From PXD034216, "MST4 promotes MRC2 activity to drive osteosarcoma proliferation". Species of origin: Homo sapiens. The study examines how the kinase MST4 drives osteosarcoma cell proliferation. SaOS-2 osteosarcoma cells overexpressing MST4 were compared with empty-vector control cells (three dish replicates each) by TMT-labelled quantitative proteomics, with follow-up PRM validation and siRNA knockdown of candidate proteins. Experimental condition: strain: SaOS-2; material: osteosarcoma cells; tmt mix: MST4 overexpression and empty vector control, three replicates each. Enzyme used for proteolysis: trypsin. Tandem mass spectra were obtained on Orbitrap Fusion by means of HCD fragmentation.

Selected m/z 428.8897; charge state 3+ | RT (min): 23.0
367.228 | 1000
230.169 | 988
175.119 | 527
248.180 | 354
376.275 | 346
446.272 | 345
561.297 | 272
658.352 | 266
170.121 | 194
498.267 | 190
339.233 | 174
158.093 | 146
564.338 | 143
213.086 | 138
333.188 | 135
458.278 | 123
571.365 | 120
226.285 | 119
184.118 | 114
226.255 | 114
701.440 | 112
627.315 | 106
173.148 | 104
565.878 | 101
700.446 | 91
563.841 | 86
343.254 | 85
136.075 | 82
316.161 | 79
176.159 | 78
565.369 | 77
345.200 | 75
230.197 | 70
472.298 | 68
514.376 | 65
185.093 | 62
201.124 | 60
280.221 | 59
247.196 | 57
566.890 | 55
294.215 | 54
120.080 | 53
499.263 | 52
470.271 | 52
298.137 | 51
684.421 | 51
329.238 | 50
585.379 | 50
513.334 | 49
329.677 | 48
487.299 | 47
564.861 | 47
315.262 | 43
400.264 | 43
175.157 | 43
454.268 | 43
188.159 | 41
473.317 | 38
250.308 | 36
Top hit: (+229.16)-HMEPDLSAR
Est. probability: 0.99
Alternatives: none close
Molecular formula: C51[13C]4H90N15[15N]O17S
Calculated monoisotopic mass: 1283.6495 Da
Bond coverage: 7 of 8
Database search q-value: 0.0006
Protein: Evolutionarily conserved signaling intermediate in Toll pathway, mitochondrial (ECSIT, Q9BQ95)
Species: Homo sapiens
Annotated peaks:
* 175.119 = y1+
* 333.188 = y3+
* 446.272 = y4+
* 561.297 = y5+
* 658.352 = y6+
* 329.677 = y6++
* 367.228 = b1+
* 184.118 = b1++
* 498.267 = b2+
* 627.315 = b3+
* 158.093 = y1-NH3+
* 316.161 = y3-NH3+
* 339.233 = a1+
* 470.271 = a2+
* 185.093 = internal PD-CO
* 201.124 = internal LS
* 213.086 = internal PD
* 230.169 = intact tag